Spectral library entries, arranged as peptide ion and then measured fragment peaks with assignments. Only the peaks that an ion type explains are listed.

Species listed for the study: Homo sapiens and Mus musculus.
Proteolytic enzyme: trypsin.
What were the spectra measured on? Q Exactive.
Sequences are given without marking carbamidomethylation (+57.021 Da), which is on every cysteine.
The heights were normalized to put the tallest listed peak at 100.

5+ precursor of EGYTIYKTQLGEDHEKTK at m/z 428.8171
187.070 <27%> "b2"
248.160 <23%> "y2"
321.680 <37%> "y5^2"
332.123 <31%> "b3-H2O"
350.134 <19%> "b3"
379.193 <26%> "y6^2"
395.202 <34%> "internal-HEK"
433.170 <94%> "b4-H2O"
451.180 <49%> "b4"
463.221 <27%> "y8-H2O^2"
471.915 <28%> "y12^3"
472.225 <96%> "y8^2"
505.299 <21%> "y4"
526.268 <100%> "y13^3"
528.767 <25%> "y9^2"
584.288 <29%> "y10-NH3^2"
634.313 <39%> "y11-H2O^2"
642.353 <26%> "y5"
643.319 <87%> "y11^2"
707.368 <25%> "y12^2"
943.447 <42%> "y8"
1056.530 <31%> "y9"
Conf.: 0.99